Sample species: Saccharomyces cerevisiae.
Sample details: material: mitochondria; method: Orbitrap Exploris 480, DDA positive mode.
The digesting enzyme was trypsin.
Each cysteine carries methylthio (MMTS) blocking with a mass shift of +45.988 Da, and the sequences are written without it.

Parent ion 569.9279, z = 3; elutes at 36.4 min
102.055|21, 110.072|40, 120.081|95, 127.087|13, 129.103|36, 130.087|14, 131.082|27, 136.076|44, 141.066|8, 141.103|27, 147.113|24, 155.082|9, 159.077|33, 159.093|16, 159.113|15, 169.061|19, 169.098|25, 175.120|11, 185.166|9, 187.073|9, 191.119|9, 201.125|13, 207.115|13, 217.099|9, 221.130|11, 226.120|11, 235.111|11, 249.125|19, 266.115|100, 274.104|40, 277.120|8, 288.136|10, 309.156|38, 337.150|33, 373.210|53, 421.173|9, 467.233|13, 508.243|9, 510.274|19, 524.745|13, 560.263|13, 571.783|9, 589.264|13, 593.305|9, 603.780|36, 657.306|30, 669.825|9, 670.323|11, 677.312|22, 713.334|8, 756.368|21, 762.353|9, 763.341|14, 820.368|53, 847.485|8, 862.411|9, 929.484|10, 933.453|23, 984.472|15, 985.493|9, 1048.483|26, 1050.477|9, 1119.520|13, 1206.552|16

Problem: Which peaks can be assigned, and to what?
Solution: y1 +K 147.11 | y3 +PE 373.21 | y4 +H 510.27 | y5 +M[+15.9949] 657.31 | y6 +Y 820.37 | y7 +L 933.45 | y7²⁺ 467.23 | y8 +D 1048.48 | y8²⁺ 524.75 | y9 +A 1119.52 | y9²⁺ 560.26 | y10 +S 1206.55 | y10²⁺ 603.78 | y11²⁺ +F 677.31 | b2 +EG 187.07 | b6 589.26 | y1-H2O 129.10 | y1-NH3 130.09 | y5-CH4SO 593.31 | y6-CH4SO 756.37 | y10-CH4SO²⁺ 571.78 | b2-H2O 169.06 | b3-H2O 266.12 | b4-H2O 337.15 | a1 102.06 | a2 159.08 | int GP-CO 127.09 | int PA-CO 141.10 | int GP 155.08 | int PA 169.10 | int FS-CO 207.12 | int FS-H2O 217.10 | int GPA 226.12 | int FS 235.11 | int SAD 274.10 | int FSAD 421.17 | imm. H 110.07 | imm. F 120.08 | imm. Y 136.08

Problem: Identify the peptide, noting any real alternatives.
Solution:
  EGPAFSADLYM[+15.9949]HPEK	very high, 99%